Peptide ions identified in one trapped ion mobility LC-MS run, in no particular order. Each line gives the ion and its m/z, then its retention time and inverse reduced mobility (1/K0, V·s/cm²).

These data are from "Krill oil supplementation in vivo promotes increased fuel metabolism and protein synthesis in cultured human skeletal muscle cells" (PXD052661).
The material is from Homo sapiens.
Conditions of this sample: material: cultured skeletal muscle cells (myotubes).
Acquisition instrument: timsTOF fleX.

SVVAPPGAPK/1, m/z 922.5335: 13.4 min, 1/K0 1.272
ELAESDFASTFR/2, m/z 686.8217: 29.3 min, 1/K0 0.898
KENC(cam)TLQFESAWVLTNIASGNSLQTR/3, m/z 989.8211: 47.1 min, 1/K0 0.968
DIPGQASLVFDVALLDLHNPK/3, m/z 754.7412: 55.9 min, 1/K0 0.915
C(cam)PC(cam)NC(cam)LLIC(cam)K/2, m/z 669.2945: 20.8 min, 1/K0 0.907
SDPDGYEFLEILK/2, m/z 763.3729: 48.4 min, 1/K0 0.926
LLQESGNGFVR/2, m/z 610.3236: 20.0 min, 1/K0 0.858
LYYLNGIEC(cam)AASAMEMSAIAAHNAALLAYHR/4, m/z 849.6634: 56.7 min, 1/K0 1.003
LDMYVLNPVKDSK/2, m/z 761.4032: 29.0 min, 1/K0 1.011
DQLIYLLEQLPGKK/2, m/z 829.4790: 44.9 min, 1/K0 1.022
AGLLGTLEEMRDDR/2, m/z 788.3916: 32.7 min, 1/K0 1.013
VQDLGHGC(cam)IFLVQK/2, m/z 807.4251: 26.6 min, 1/K0 0.989
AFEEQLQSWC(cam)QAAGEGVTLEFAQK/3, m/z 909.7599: 48.5 min, 1/K0 1.025
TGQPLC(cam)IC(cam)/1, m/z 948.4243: 23.5 min, 1/K0 1.268